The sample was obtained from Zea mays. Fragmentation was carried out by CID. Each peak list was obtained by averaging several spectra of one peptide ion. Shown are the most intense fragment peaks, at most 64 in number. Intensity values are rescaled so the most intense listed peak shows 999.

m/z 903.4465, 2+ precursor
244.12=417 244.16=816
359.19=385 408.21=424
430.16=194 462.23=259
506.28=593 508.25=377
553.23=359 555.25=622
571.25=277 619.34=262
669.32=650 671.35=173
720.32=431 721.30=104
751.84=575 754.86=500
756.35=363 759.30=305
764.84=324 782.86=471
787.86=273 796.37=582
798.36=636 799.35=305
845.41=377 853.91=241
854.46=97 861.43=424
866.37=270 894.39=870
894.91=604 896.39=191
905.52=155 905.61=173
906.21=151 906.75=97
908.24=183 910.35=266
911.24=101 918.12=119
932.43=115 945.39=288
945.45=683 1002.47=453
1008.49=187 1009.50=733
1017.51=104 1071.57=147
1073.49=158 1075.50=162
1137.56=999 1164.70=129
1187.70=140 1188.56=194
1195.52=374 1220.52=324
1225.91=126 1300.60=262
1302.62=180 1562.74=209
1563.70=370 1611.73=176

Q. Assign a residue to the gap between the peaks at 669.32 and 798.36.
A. The distance between the peaks is 129.04, which fits the residue mass of glutamate (E), 129.04.

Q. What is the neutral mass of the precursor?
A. 1804.878 Da, which is the difference m/z − 1.00728 multiplied by 2.

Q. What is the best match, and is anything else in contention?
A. VPTAHYEFGANFLDPK
Match confidence: 99%

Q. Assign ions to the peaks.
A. 244.16 = y2, 359.19 = y3, 619.34 = y5, 861.43 = y8, 1008.49 = y9, 1137.56 = y10, 1300.60 = y11, 754.86 = y13++, 853.91 = y15++, 506.28 = b5, 669.32 = b6, 798.36 = b7, 945.45 = b8, 1002.47 = b9, 1073.49 = b10, 1562.74 = b14, 796.37 = y14-H2O++, 845.41 = y15-NH3++, 894.91 = prec-NH3++, 430.16 = internal HYE, 799.35 = b7 isotope

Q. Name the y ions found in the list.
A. y2, y3, y5, y8, y9, y10, y11, y13 and y15.

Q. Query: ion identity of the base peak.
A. The peak at m/z 1137.56 belongs to y10, i.e. the last 10 residues (EFGANFLDPK), charge 1+.

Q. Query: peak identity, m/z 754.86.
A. The ion at m/z 754.86 is y13++, corresponding to the last 13 residues (AHYEFGANFLDPK), charge 2+.